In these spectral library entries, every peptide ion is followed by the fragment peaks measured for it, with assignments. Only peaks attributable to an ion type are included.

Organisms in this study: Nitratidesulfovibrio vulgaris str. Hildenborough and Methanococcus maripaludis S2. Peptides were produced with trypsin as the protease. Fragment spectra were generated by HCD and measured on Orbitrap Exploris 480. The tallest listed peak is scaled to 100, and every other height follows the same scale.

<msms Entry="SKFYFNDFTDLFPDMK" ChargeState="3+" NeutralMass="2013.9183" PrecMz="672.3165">
<Mz>120.081 129.103 130.087 136.076 147.114 213.088 216.135 217.081 230.079 262.120 278.154 283.145 311.140 344.129 345.192 360.159 363.204 364.151 377.145 393.183 451.709 472.223 477.235 490.235 526.270 540.211 619.295 637.304 750.388 770.353 865.416 902.407 966.464 1049.470 1113.529 1265.550</Mz>
<abundance>100 30 3 11 7 11 16 5 4 3 29 10 8 7 4 5 9 3 8 5 4 5 3 78 9 4 4 39 21 4 31 31 28 5 4 11</abundance>
<assignment>"immonium F" "y1-H2O" "y1-NH3" "immonium Y" "y1" "internal PD" "b2" "internal TD" "internal ND" "internal FN" "y2" "internal FY-CO" "internal FY" "internal PDM" "b3-H2O" "internal FPD" "b3" "internal DFT" "internal FND" "y3" "b7^2" "y4-H2O" "internal FTDL" "y4" "b4" "internal YFND" "y5-H2O" "y5" "y6" "b6-NH3" "y7" "b7" "y8" "b8" "y9" "b10"</assignment>
</msms>
Conf.: firm, 99%

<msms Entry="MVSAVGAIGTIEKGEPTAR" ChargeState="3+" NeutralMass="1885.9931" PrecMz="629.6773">
<Mz>104.053 159.077 175.120 203.122 228.136 231.117 240.135 258.146 300.138 315.168 318.150 371.176 389.189 444.259 551.297 579.812 620.843 636.353 671.874 691.378 700.383 749.916 758.420 785.438 819.945 828.954 869.453 878.488 1000.547 1101.593 1158.618 1271.697 1399.768</Mz>
<abundance>26 7 15 100 5 28 7 8 6 4 8 11 7 20 5 16 4 16 9 6 57 33 17 12 6 62 4 8 12 10 42 11 8</abundance>
<assignment>"immonium M" "internal SA" "y1" "a2" "internal AVG" "b2" "internal EK-H2O" "internal EK" "b3-H2O" "internal EKG" "b3" "b4-H2O" "b4" "y4" "y10^2" "y11^2" "b13-NH3^2" "y12^2" "y13^2" "y14-H2O^2" "y14^2" "y15^2" "y7" "y16^2" "y17-H2O^2" "y17^2" "b10-H2O" "y18^2" "b11" "y10" "y11" "y12" "y14"</assignment>
</msms>
Conf.: firm, 99%

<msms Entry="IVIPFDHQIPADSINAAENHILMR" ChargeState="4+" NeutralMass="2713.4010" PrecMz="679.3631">
<Mz>110.072 120.081 175.120 185.166 213.161 284.126 326.245 371.157 419.247 492.259 527.782 532.328 551.279 584.801 625.274 684.859 738.360 742.379 742.876 783.435 797.071 797.401 817.910 826.419 834.767 912.471 983.514 1054.552 1168.595</Mz>
<abundance>10 17 11 91 100 11 10 9 17 8 8 12 14 19 29 8 49 8 8 17 31 51 12 45 11 18 31 25 36</abundance>
<assignment>"immonium H" "immonium F" "y1" "a2" "b2" "internal PAD" "b3" "internal PADS" "y3" "y8^2" "y9^2" "y4" "y15^3" "y10^2" "internal PFDHQ" "y12^2" "internal PFDHQI" "y13^2" "y13^2 13C" "y6" "y21^3" "y21^3 13C" "y15-NH3^2" "y15^2" "y22^3" "y7" "y8" "y9" "y10"</assignment>
</msms>
Conf.: firm, 99%

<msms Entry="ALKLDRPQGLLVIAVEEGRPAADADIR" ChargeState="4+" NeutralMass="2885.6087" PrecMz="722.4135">
<Mz>157.134 175.119 185.129 288.204 426.311 474.268 521.278 546.832 585.799 603.375 650.321 652.909 676.386 676.633 676.879 699.854 709.453 735.374 744.970 782.770 791.916 821.118 828.424 841.449 858.815 867.150 897.996 901.508 1092.655 1205.733 1304.810</Mz>
<abundance>27 6 10 100 6 11 9 15 10 29 18 30 14 16 12 30 11 49 11 4 50 23 8 24 49 4 11 39 6 7 7</abundance>
<assignment>"a2" "y1" "b2" "y2" "b4" "y4" "y10^2" "b10^2" "y11^2" "b11^2" "y12^2" "b12^2" "y25^4" "y25^4 13C" "y25^4 13C2" "y13^2" "b13^2" "y14^2" "b14^2" "y22^3" "y15^2" "y23^3" "y8" "y16^2" "y24^3" "b25^3" "y17^2" "y25^3" "b10" "b11" "b12"</assignment>
</msms>
Conf.: firm, 99%

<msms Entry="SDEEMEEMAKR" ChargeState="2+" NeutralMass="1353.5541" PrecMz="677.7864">
<Mz>102.055 104.053 175.072 175.119 203.067 217.082 231.097 241.083 245.077 259.093 261.092 303.215 304.115 314.100 332.109 372.124 374.121 374.251 390.133 433.157 443.143 447.714 461.153 503.230 505.293 512.234 567.751 576.756 592.195 668.778 669.269 721.237 745.368 763.378 850.280 894.420 1005.451 1023.463 1134.498 1152.503</Mz>
<abundance>12 4 17 22 50 4 3 8 8 19 6 11 5 5 38 5 8 20 9 6 11 14 36 10 27 16 27 34 6 16 8 4 8 87 4 100 8 56 6 22</abundance>
<assignment>"immonium E" "immonium M" "a2" "y1" "b2" "internal DE-CO" "internal EE-CO" "internal EE-H2O" "internal DE" "internal EE" "internal EM" "y2" "a3" "b3-H2O" "b3" "internal EEM-H2O" "internal DEE" "y3" "internal EEM" "a4" "b4-H2O" "y7^2" "b4" "y8-H2O^2" "y4" "y8^2" "y9-H2O^2" "y9^2" "b5" "precursor-H2O^2" "precursor-NH3^2" "b6" "y6-H2O" "y6" "b7" "y7" "y8-H2O" "y8" "y9-H2O" "y9"</assignment>
</msms>
Conf.: firm, 99%

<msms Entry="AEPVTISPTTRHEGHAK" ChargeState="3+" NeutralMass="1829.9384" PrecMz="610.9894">
<Mz>102.055 129.103 147.113 169.134 173.093 187.145 197.129 201.088 201.125 215.140 218.150 280.166 298.140 298.178 411.260 412.231 544.295 558.787 567.297 601.809 658.348 658.844 667.356 708.876 717.878 758.411 767.414 806.934 815.940 871.452 1133.586 1220.615</Mz>
<abundance>4 3 2 34 17 2 17 12 2 2 3 3 2 10 1 3 39 2 13 4 2 3 19 9 100 2 27 4 38 1 7 6</abundance>
<assignment>"immonium E" "y1-H2O" "y1" "internal PV-CO" "a2" "internal TI-CO" "internal PV" "b2" "y2-NH3" "internal TI" "y2" "internal PVT-H2O" "b3" "internal PVT" "internal PVTI" "y4" "y15^3" "y10-NH3^2" "y10^2" "y11-H2O^2" "y12-H2O^2" "y12-NH3^2" "y12^2" "y13-H2O^2" "y13^2" "y14-H2O^2" "y14^2" "y15-H2O^2" "y15^2" "y16-H2O^2" "y10" "y11"</assignment>
</msms>
Conf.: firm, 99%